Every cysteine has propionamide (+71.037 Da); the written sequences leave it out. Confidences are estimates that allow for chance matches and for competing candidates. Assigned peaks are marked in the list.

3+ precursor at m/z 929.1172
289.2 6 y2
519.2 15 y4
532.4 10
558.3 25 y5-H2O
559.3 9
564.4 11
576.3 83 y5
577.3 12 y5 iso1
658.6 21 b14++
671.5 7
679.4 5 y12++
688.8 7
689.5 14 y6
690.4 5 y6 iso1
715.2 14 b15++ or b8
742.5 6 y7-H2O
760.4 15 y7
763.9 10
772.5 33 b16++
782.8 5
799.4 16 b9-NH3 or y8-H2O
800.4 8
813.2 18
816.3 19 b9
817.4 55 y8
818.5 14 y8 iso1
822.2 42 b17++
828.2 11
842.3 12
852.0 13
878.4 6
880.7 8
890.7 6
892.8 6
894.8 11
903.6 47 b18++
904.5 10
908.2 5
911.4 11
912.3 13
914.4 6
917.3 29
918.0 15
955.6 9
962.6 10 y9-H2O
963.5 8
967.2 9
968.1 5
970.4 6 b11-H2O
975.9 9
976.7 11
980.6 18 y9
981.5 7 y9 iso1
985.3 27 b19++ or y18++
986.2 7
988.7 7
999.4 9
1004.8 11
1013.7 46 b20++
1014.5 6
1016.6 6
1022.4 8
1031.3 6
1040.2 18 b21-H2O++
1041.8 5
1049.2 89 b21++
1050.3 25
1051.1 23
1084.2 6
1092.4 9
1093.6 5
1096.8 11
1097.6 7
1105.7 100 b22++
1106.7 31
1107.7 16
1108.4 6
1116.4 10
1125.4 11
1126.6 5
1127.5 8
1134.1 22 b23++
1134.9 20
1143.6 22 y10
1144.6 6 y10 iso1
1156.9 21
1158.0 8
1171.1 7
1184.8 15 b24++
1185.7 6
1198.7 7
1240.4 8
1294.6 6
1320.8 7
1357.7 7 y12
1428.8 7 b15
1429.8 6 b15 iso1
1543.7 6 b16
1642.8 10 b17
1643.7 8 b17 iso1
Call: LTASGGNNTTAQQALDVYYGALGTENR [confident, 99%]
Mods: none; Chemical formula: C117H185N35O44; Calculated monoisotopic mass: 2784.3315 Da; Precursor error: -0.6 ppm; Share of listed intensity explained: 58%; Bonds covered: 13 of 26; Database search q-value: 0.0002

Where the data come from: Recorded for this sample: run type: fraction series; organism: Methanosaeta and Candidatus Velamenicoccus archaeovorus (enrichment culture); material: cells; medium: methanogenic medium with limonene as carbon source; extract: 10 000 S pellet (10kS cells); fraction: gel slice 04. Proteolysis: trypsin. Instrument: LTQ Orbitrap Velos (fragmentation by CID). Fragment masses are of low resolution, good to about 0.5 m/z.